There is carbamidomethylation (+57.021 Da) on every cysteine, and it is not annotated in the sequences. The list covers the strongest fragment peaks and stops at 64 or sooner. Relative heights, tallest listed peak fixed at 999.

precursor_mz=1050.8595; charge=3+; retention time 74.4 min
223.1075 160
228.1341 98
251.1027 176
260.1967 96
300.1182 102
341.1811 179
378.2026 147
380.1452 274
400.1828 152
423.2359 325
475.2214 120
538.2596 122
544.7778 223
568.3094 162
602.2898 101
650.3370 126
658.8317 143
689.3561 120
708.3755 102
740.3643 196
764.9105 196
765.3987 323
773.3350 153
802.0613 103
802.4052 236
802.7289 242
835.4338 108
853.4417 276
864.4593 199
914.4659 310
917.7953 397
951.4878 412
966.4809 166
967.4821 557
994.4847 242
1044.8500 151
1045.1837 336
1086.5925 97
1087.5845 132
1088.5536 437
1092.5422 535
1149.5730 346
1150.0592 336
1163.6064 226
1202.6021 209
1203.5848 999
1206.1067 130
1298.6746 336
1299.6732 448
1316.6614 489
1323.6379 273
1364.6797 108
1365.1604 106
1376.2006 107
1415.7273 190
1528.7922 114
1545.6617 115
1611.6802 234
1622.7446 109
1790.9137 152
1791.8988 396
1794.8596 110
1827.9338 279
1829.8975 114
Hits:
  LNGDPDKINPVCPSDLVIDHSVQVDFTR (almost certain)
Calculated mass: 3149.5452 Da | Intensity explained: 64% | Backbone bonds with an ion: 17 of 27 | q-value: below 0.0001 | Species: Nasonia vitripennis | Residues whose order the peaks leave open: L1-N2, G3-D4, P5-K7, P10-V11, P13-D15, Q23-V24, F26-R28
Identified fragments: 423.2359 = y3 | 538.2596 = y4 | 765.3987 = y6 | 864.4593 = y7 | 951.4878 = y8 | 1088.5536 = y9 | 544.7778 = y9++ | 1203.5848 = y10 | 602.2898 = y10++ | 1316.6614 = y11 | 658.8317 = y11++ | 1415.7273 = y12 | 708.3755 = y12++ | 1528.7922 = y13 | 764.9105 = y13++ | 1827.9338 = y16 | 914.4659 = y16++ | 994.4847 = y17++ | 1092.5422 = y19++ | 1149.5730 = y20++ | 1206.1067 = y21++ | 1376.2006 = y24++ | 228.1341 = b2 | 400.1828 = b4 | 740.3643 = b7 | 853.4417 = b8 | 967.4821 = b9 | 1163.6064 = b11 | 1323.6379 = b12 | 1622.7446 = b15 | 1364.6797 = b25++ | 835.4338 = b8-H2O | 1044.8500 = precursor-H2O+++ | 1045.1837 = precursor-NH3+++ | 300.1182 = PSD internal | 341.1811 = PDK internal | 568.3094 = PDKIN internal

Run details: This one is from Nasonia vitripennis. The digestion used trypsin. Instrument | Q Exactive HF.